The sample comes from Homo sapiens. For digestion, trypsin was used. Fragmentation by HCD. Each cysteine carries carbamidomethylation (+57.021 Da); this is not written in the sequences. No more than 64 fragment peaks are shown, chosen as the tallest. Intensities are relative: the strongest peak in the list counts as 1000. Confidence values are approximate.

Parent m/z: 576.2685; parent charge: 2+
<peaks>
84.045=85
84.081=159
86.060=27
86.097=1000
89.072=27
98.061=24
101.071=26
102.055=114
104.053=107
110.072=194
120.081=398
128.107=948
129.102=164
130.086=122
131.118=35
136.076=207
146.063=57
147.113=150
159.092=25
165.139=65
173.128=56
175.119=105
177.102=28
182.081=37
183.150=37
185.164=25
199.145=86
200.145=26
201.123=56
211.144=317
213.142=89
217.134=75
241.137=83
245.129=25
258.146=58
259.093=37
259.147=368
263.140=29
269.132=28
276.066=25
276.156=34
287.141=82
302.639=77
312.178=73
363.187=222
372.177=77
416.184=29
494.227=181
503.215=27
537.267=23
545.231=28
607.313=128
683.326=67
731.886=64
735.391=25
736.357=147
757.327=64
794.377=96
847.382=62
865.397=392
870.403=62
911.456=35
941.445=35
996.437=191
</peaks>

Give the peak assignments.
147.113,y1
276.156,y2
363.187,y3
494.227,y4
607.313,y5
736.357,y6
865.397,y7
996.437,y8
287.141,b2
416.184,b3
545.231,b4
129.102,y1-H2O
130.086,y1-NH3
258.146,y2-H2O
847.382,y7-H2O
269.132,b2-H2O
128.107,a1
259.147,a2
245.129,IM internal
259.093,EE internal
372.177,EEI internal
503.215,MEEI internal
84.045,immonium E-H2O
84.081,immonium K-NH3
86.097,immonium L/I
102.055,immonium E
104.053,immonium M

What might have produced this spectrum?
- (ac)-LMEEIMSEK (99%)

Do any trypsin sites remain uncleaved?
None.

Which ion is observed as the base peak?
m/z 86.097 represents immonium L/I, namely the immonium ion of leucine or isoleucine.